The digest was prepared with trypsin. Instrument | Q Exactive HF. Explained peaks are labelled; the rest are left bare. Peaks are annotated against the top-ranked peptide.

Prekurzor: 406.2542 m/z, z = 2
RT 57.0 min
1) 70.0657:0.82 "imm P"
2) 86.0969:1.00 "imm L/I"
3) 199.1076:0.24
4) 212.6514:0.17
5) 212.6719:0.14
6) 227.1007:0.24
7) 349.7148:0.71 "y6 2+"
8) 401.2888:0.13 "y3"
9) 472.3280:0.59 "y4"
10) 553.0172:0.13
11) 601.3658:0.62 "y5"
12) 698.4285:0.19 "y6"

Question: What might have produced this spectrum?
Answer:
  LPEALLR, 0.99

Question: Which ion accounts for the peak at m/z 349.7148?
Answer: For m/z 349.7148, the assignment is y6 2+: the last 6 residues (PEALLR), charge 2+.

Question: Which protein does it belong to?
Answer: Glycine dehydrogenase (decarboxylating) (gcvP, A0AAD3ZZC5, Microbacterium maritypicum), residues 476 to 482.

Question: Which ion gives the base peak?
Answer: m/z 86.0969 = imm L/I; the immonium ion of leucine or isoleucine.

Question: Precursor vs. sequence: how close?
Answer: The expected m/z is 406.2554, making the error -3.1 ppm.